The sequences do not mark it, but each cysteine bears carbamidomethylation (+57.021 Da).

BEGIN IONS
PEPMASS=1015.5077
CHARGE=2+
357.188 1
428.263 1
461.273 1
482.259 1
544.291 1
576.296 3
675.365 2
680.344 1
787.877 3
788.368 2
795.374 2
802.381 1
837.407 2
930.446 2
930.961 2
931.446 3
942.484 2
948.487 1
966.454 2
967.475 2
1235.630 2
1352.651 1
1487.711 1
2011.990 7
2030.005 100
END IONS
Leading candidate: VAWVSHDSTVCLVDADKK (0.99)
Molecular formula: C88H140N24O29S; Theoretical neutral mass: 2028.9939 Da; Backbone bonds with an ion: 10 of 17
Peak labels: 357.188 [b3] | 461.273 [y4] | 576.296 [y5] | 675.365 [y6] | 680.344 [b6] | 787.877 [y14^2] | 795.374 [b7] | 837.407 [y15^2] | 930.446 [y16^2] | 931.446 [y8-17] | 948.487 [y8] | 1235.630 [y11] | 1487.711 [y13] | 2030.005 [precursor]

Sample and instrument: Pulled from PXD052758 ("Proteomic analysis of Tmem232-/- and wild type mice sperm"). Source species: Mus musculus. The study asks how loss of the transmembrane protein TMEM232 causes immotile, malformed sperm and male infertility in mice. Sperm from caudal epididymides of three Tmem232 knockout and three wild-type adult mice were compared by TMT-labelled quantitative proteomics. Conditions of this sample: material: sperm from caudal epididymis; time: 8 weeks old; multiplexed genotypes: Tmem232 knockout and wild type. Peptides were generated by digestion with trypsin. Mass spectrometer: timsTOF Pro. Fragment m/z values are singly charged equivalents where a charge could be assigned, and as recorded otherwise.